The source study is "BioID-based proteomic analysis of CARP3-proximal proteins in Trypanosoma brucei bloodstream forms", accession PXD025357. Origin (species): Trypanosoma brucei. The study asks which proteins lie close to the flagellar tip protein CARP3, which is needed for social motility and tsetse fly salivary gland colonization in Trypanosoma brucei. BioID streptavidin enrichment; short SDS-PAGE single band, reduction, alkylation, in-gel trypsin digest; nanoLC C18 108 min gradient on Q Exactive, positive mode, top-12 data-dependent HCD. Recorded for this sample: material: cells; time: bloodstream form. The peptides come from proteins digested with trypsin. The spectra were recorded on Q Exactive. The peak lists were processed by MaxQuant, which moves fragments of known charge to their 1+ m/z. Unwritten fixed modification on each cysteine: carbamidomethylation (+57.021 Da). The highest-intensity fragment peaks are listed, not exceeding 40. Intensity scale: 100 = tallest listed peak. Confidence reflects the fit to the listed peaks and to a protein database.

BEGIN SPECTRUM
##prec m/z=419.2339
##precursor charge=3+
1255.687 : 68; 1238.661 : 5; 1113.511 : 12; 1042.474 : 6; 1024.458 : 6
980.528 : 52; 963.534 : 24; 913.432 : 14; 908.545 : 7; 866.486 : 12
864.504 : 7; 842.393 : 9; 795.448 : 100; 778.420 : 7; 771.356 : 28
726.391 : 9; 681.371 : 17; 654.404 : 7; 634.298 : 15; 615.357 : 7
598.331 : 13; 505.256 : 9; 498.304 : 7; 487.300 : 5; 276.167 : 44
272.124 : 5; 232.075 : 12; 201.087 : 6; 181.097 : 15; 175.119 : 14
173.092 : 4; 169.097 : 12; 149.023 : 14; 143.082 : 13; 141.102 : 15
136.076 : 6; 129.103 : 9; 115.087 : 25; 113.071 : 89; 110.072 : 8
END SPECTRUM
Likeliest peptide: RLLDRNPDTR (confidence 90%)
Chemical formula: C51H90N20O17 | Theoretical neutral mass: 1254.6793 Da | Precursor error: +0.5 ppm | Matched intensity: 26% | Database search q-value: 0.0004 | From protein: Rac serine-threonine kinase, putative (Tb06.4M18.630, Q584T1) | Position in protein: 373-382 | Taxon: Trypanosoma brucei | Precursor neutral mass: 1254.680 Da | Order taken from the database: R1-D4, N6-D8
Fragment annotation:
  175.119 y1
  276.167 y2
  498.304 b4
  654.404 b5
  980.528 b8
  1255.687 prec